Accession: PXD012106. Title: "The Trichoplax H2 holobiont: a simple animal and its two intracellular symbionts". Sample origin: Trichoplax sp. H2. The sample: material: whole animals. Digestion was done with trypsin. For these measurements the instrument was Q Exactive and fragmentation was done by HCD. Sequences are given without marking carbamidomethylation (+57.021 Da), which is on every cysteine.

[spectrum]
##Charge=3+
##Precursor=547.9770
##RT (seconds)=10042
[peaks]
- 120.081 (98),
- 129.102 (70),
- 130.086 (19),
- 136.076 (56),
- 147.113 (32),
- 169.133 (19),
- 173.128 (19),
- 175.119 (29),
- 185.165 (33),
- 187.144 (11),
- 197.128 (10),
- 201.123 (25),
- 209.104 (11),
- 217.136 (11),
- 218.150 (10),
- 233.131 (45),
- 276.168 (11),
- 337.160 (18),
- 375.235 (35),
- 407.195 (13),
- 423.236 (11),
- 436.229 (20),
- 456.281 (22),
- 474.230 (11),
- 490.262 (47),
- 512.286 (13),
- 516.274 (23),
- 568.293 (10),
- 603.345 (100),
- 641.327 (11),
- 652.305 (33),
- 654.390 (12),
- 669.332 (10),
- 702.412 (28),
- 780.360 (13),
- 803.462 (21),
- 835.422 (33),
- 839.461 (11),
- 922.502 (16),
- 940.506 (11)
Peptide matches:
1) KLVDPTGQTVLDVTR (99%)
Calculated monoisotopic mass: 1640.9097 Da
Matched intensity: 32%
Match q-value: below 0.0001
Order taken from the database: K1-D4, P5-Q8
Peak assignments:
175.119	y1
276.168	y2
375.235	y3
456.281	b4
490.262	y4
603.345	y5
702.412	y6
803.462	y7
839.461	b8
922.502	b9-H2O
940.506	b9